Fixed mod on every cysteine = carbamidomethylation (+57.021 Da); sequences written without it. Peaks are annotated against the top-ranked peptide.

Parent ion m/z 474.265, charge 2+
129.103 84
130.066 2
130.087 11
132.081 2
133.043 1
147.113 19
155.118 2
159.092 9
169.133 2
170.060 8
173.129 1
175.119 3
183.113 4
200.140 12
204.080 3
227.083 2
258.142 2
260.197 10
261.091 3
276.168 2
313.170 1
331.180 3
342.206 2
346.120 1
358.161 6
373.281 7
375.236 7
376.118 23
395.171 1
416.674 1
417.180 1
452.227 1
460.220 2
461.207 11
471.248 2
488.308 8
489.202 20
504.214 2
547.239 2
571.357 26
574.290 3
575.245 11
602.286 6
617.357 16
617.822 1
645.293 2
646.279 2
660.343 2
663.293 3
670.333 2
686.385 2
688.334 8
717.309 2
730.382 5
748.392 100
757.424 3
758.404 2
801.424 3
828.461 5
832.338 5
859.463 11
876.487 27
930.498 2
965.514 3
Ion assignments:
y1-H2O	129.103
y1-NH3	130.087
y1	147.113
b2-NH3	183.113
b2	200.140
y2	260.197
internal ME	261.091
b3-H2O	313.170
b3	331.180
internal DLI	342.206
internal EDL	358.161
y3	373.281
internal MED	376.118
b4	460.220
internal EDLI	471.248
y4	488.308
internal MEDL	489.202
internal KMED	504.214
b5	575.245
y5	617.357
a6	660.343
b6-H2O	670.333
b6	688.334
y6-H2O	730.382
y6	748.392
b7	801.424
y7-NH3	859.463
y7	876.487
Top hit: AKMEDLIK (0.99)
Mods: none
Chemical formula: C41H74N10O13S
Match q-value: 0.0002
Order not fixed by the main ion series: none

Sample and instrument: Organisms in this study: Spodoptera frugiperda and Trichoplusia ni. The protease used was trypsin. These are deconvoluted peaks, so an ion of higher charge, the precursor included, can appear at its 1+ m/z.